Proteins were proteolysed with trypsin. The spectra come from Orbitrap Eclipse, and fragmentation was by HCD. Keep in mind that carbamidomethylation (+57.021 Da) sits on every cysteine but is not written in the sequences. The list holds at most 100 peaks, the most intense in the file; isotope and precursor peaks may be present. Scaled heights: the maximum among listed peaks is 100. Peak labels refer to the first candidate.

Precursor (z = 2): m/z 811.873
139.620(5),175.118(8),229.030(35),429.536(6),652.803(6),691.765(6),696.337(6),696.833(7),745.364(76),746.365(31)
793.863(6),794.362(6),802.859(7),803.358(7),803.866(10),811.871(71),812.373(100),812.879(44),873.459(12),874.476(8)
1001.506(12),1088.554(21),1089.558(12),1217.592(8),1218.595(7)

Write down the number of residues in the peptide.
Length: 15 residues.

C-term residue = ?
Arginine (R).

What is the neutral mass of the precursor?
With 1.00728 as the proton mass, (m/z − 1.00728) × 2 = 1621.731 Da.

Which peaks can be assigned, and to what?
y1 +R (175.12); y6 (745.36); y7 +K (873.46); y8 +Q (1001.51); y9 +S (1088.55); y10 +E (1217.59); y11 2+ +S (652.80); y12 2+ +S (696.34); precursor-H2O 2+ (802.86); precursor 2+ (811.87); y12 2+ iso1 (696.83); y6 iso1 (746.37); precursor-H2O 2+ iso1 (803.36); precursor-H2O 2+ iso2 (803.87); precursor 2+ iso1 (812.37); precursor 2+ iso2 (812.88); y9 iso1 (1089.56); y10 iso1 (1218.60)

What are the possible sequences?
GSSSSESQKPCEALR
Match confidence: 99%

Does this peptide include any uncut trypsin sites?
No missed cleavages.

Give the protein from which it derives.
Calcium/calmodulin-dependent protein kinase kinase 2 (CAMKK2, Q96RR4), residues 24 to 38.

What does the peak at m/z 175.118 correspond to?
The ion y1 accounts for m/z 175.118: the last residue (R), charge 1+.

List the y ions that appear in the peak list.
y1, y6, y7, y8, y9, y10, y11 and y12.